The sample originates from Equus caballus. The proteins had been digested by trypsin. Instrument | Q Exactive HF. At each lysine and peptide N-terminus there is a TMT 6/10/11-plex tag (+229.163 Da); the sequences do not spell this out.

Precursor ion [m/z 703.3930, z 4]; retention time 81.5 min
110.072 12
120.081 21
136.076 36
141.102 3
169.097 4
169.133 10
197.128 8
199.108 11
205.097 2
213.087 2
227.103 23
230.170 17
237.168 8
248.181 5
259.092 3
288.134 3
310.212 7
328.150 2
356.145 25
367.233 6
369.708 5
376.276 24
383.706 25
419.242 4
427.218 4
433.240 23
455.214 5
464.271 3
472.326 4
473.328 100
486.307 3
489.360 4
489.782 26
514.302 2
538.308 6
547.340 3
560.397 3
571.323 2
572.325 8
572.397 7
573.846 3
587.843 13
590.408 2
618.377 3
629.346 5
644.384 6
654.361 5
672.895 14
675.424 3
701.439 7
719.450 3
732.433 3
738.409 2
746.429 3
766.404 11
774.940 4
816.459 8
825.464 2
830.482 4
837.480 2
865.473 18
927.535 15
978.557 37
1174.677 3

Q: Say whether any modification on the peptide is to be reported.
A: None.

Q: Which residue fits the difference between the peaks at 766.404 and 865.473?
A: Observed difference: 99.069. Matching residue: valine (V). Residue mass: 99.068.

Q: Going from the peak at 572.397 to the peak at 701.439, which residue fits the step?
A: The two peaks differ by 129.042; this matches glutamate (E), residue mass 129.043.

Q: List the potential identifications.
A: LNDGHVIPVLGFGTYAPEEVPK [99%]

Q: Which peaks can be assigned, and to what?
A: 473.328: y2, 978.557: b7, 136.076: immonium Y, 489.782: b7^2, 383.706: b5^2, 356.145: internal-PEE, 376.276: y1, 433.240: b6^2, 227.103: internal-PE, 120.081: immonium F, 865.473: b6, 230.170: whole tag, 927.535: y6, 672.895: b11^2, 587.843: b9^2, 110.072: immonium H, 199.108: internal-PE-28, 766.404: b5, 169.133: internal-PV-28, 197.128: internal-PV, 237.168: y2^2, 572.325: b3, 816.459: b14-18^2, 701.439: y4, 572.397: y3, 310.212: internal-VIP, 538.308: b8^2, 644.384: b10^2, 367.233: internal-PVLG, 455.214: internal-PEEV, 629.346: b4, 774.940: b13^2, 830.482: y5, 169.097: internal-AP, 1174.677: b9, 259.092: internal-EE, 464.271: y6^2, 141.102: internal-AP-28, 746.429: b12^2, 514.302: internal-PVLGF, 825.464: b14^2, 738.409: a5, 837.480: a6, 205.097: internal-GF, 571.323: internal-PVLGFG

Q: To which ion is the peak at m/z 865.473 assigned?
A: m/z 865.473, ion b6, the first 6 residues (LNDGHV), charge 1+.

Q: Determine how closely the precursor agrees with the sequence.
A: Expected m/z 703.3928; deviation +0.3 ppm.

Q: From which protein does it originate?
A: Aldo-keto reductase family 1 member C23-like protein (PGFS, Q6W8P9), residues 10 to 31; the same sequence is also encoded elsewhere (other genes: 1).

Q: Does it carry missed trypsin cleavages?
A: Missed cleavages: none.